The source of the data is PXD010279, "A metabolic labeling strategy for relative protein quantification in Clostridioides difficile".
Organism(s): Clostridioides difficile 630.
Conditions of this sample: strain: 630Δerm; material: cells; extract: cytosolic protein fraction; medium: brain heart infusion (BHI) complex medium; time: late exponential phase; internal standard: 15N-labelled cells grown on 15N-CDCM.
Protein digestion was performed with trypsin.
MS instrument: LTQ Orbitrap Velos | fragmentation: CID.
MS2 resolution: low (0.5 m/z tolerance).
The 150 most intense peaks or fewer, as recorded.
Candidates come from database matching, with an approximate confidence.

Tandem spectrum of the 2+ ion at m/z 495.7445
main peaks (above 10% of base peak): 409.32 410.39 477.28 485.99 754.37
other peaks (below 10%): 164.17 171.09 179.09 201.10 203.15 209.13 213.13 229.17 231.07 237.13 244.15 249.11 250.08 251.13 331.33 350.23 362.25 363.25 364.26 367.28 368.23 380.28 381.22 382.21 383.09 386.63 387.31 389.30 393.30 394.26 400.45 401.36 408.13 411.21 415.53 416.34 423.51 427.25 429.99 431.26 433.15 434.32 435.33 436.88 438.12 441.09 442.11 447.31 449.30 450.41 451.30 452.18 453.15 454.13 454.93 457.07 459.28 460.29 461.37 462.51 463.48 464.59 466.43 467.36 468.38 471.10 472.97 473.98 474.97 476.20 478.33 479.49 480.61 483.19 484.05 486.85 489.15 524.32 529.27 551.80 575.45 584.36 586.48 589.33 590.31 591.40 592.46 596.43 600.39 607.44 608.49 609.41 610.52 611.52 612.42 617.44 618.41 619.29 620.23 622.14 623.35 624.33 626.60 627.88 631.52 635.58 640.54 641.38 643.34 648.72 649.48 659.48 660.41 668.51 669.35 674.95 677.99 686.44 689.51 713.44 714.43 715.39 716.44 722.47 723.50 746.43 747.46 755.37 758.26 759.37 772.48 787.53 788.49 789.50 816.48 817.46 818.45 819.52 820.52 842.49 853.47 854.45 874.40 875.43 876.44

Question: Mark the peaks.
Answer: 209.13 -> a2, 237.13 -> b2, 623.35 -> y5, 624.33 -> y5 13C, 754.37 -> y6, 755.37 -> y6 13C, 853.47 -> y7, 854.45 -> y7 13C

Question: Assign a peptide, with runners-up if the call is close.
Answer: HVMYEGVR
Confidence in the match: 99%

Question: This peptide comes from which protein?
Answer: Transglutaminase-like domain-containing protein (CD630_30430, Q184N0), residues 240 to 247.

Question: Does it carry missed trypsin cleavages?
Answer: No missed sites.

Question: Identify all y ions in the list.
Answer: y5, y6 and y7.

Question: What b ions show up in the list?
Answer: b2.